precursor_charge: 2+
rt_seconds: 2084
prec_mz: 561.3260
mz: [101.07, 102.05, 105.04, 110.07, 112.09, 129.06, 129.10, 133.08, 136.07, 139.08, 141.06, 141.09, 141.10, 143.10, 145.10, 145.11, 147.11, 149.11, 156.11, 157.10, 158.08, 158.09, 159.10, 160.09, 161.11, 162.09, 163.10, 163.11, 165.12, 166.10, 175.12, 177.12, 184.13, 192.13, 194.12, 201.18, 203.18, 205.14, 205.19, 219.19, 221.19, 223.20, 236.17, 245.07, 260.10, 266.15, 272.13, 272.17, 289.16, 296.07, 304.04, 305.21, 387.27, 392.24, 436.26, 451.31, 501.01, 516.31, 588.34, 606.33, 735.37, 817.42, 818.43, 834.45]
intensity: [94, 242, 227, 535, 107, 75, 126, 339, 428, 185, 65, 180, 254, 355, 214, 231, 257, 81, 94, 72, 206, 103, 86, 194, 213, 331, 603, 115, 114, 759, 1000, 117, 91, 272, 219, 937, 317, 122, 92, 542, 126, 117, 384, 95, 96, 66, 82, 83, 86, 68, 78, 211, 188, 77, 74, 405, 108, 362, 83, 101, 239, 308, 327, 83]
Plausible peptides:
- [+304.2054]-SVDEVLR	85%
- [+304.2054]-SVDEVIR	5%
The sequence fits with Ile and with Leu.
Modified residues: an iTRAQ 8-plex tag on the N-terminus
Monoisotopic mass: 1120.6395 Da
Matched intensity: 19%
Cleavages seen: 5 of 6
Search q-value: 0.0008
Species: Drosophila melanogaster
Observed mass: 1120.637 Da
Fragment matches, assuming the first: 175.12 y1 | 516.31 y4 | 102.05 imm. E | 735.37 b4 | 305.21 whole tag | 387.27 y3 | 112.09 imm. R-NH3 | 158.09 y1-NH3 | 606.33 b3 | 834.45 b5 | 392.24 b1

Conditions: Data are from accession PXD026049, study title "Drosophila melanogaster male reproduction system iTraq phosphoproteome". Derived from Drosophila melanogaster. Male reproductive systems (testis, accessory gland, ejaculatory duct and bulb) dissected; proteins extracted, digested, iTRAQ-labelled, phosphopeptides enriched with TiO2; LC-MS/MS on Q Exactive HF. Sample details: material: male reproductive system (testis, accessory gland, ejaculatory duct, ejaculatory bulb); extract: TiO2 phosphopeptide enrichment; mixed conditions: Wolbachia wMel-infected and uninfected males, 3 replicates each. enzyme=trypsin. The instrument in this experiment was Q Exactive HF; ions were fragmented by HCD.